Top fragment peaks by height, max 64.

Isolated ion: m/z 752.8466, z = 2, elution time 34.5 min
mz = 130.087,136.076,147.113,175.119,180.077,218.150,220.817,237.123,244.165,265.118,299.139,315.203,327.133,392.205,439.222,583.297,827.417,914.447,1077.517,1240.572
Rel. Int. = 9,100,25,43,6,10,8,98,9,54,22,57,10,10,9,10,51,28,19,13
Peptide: TYYYSPFSSPHR (near certain)
PTMs: none
Elemental formula: C71H93N17O20
Monoisotopic mass: 1503.6783 Da
Intensity explained: 77%
Cleavages seen: 6 of 11
Protein: Clusterin (CLU, Q29482)
Precursor neutral mass: 1503.679 Da
Order not fixed by the main ion series: T1-Y2, P6-F7, S8-H11
Fragment annotation: 175.119 [y1]; 583.297 [y5]; 827.417 [y7]; 914.447 [y8]; 1077.517 [y9]; 1240.572 [y10]; 265.118 [b2]; 392.205 [y3-NH3]; 237.123 [a2]; 299.139 [internal YY-CO]; 327.133 [internal YY]; 136.076 [imm(Y)]

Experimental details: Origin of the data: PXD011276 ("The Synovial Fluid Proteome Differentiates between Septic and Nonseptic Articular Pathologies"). Sampled organism(s): Equus caballus. The study profiles the equine synovial fluid proteome to find protein markers that separate septic from non-septic joint disease, and osteoarthritis from osteochondrosis. Synovial fluid from clinically diagnosed horses and from healthy abattoir joints was compared by label-free quantitative proteomics. The runs here cover the healthy, osteoarthritis and osteochondrosis groups. The sample: material: synovial fluid; health: osteochondrosis; extract: ProteoMiner low-abundance protein enrichment, on-bead tryptic digest. Digestion protease: trypsin. Instrument of acquisition: Q Exactive.